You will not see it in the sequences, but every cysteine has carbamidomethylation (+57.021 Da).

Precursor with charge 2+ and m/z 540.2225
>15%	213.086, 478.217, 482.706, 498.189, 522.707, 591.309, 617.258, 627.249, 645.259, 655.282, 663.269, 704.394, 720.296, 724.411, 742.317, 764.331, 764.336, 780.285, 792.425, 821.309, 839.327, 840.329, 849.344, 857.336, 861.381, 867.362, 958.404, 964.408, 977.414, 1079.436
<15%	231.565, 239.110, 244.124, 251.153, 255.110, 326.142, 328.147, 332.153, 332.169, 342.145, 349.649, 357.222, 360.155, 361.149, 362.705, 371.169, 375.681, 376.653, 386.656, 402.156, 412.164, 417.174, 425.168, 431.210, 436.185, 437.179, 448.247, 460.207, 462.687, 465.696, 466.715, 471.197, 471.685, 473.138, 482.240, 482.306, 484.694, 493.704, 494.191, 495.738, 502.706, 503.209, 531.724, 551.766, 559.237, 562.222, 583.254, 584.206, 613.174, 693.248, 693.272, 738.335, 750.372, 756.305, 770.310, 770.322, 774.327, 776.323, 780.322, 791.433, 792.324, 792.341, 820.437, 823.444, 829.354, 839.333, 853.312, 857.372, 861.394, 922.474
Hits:
  DPFGTHDSFG | 99%
Modified residues: none
Formula: C48H62N12O17
Explained intensity: 47%
Cleavages seen: 9 of 9
Neutral mass: 1078.430 Da
Fragment annotation: 720.30 (y_7), 867.36 (y_8), 964.41 (y_9), 1079.44 (p), 645.26 (y_6-H2O), 857.34 (b_8), 482.71 (y_9^2+), 849.34 (y_8-H2O), 742.32 (a_7), 655.28 (b_6), 663.27 (y_6), 213.09 (b_2), 417.17 (b_4), 562.22 (y_5), 360.16 (b_3), 376.65 (b_7-H2O^2+), 502.71 (b_9^2+), 493.70 (b_9-H2O^2+), 839.33 (b_8-H2O), 770.31 (b_7), 425.17 (y_4), 328.15 (b_6^2+), 342.15 (b_3-H2O)

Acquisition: The sample derives from Caulobacter vibrioides NA1000. Experimental condition: strain: NA1000; medium: PYE. Enzymatic digestion was performed using trypsin. Spectrometer: timsTOF Pro.